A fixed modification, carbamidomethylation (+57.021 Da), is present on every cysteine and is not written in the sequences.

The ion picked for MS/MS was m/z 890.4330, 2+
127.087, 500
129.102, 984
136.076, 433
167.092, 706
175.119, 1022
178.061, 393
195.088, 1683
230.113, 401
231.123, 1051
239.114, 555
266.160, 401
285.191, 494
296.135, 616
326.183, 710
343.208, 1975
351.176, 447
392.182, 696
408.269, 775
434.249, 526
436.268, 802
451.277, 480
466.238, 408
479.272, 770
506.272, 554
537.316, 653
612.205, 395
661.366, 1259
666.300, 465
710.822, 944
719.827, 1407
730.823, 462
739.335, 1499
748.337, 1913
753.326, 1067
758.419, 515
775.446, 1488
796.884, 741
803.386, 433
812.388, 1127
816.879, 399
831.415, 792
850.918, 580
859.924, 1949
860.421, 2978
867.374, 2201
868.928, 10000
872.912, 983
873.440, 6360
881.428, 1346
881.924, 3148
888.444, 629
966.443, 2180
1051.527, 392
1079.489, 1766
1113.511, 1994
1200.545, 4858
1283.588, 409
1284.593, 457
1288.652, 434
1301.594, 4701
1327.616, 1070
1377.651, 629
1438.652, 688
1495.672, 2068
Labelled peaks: 1200.545 y10, 1301.594 y11, 881.924 precursor-NH3^2, 867.374 y7, 966.443 y8, 1495.672 y13, 1113.511 y9, 343.208 y3, 748.337 y13^2, 195.088 internal GH, 739.335 y13-H2O^2, 719.827 y12^2, 881.428 precursor-H2O^2, 812.388 y14^2, 753.326 y6, 175.119 y1, 129.102 a1, 710.822 b12-NH3^2, 479.272 b4, 326.183 y3-NH3, 167.092 internal GH-CO, 1438.652 y12, 296.135 internal GHT, 239.114 internal HT, 506.272 y4, 285.191 b2, 451.277 a4, 666.300 y5, 1284.593 y11-H2O+i, 136.076 immonium Y, 1283.588 y11-H2O
Ranked matches:
1. [+43.0058]-LKGHTSFVNSCYPAR: very strong
Mods: carbamylation on the N-terminus
Calculated mass: 1778.8522 Da
Error: -0.4 ppm
Intensity explained: 51%
Cleavages seen: 13 of 14
Species: Homo sapiens
Order taken from the database: P13-A14

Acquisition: Organism: Homo sapiens. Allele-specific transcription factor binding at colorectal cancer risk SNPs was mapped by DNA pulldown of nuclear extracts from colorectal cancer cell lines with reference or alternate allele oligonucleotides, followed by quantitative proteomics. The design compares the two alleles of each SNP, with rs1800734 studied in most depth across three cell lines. Sample details: strain: LoVo. Proteins were proteolysed with trypsin. How were the ions fragmented? By HCD.